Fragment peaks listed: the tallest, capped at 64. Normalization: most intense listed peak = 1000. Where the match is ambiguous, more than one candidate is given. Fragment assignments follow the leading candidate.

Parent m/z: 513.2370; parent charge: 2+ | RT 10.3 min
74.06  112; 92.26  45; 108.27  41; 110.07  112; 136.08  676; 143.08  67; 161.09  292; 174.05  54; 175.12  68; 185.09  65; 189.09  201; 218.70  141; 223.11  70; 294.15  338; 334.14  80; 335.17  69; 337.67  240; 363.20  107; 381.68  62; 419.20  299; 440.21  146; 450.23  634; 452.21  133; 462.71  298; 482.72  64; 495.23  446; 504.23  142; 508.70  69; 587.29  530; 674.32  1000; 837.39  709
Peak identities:
- 74.06: a1
- 110.07: H immonium
- 136.08: Y immonium
- 161.09: a2
- 175.12: y1
- 189.09: b2
- 294.15: y5++
- 334.14: b3-H2O
- 337.67: y6++
- 363.20: y3
- 419.20: y7++
- 450.23: y4
- 462.71: y8++
- 504.23: prec-H2O++
- 587.29: y5
- 674.32: y6
- 837.39: y7
What it could be:
#1 TSYSHSSTR: firm, 99%
Modified residues: none | Molecular formula: C41H64N14O17 | Calculated mass: 1024.4574 Da | Intensity explained: 80% | Cleavages seen: 7 of 8 | Taxon: Homo sapiens | Precursor neutral mass: 1024.459 Da | Residues the ladder does not order: S7-T8

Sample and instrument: Organism of origin: Homo sapiens. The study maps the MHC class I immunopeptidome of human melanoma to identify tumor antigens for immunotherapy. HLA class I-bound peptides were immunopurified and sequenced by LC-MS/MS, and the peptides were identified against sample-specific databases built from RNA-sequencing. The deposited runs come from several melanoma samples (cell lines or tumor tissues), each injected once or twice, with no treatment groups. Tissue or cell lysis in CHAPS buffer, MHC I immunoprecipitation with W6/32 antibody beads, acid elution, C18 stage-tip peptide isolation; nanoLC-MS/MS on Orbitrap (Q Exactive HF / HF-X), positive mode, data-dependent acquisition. Conditions of this sample: extract: MHC class I immunoprecipitated peptides. Protease digestion: not performed.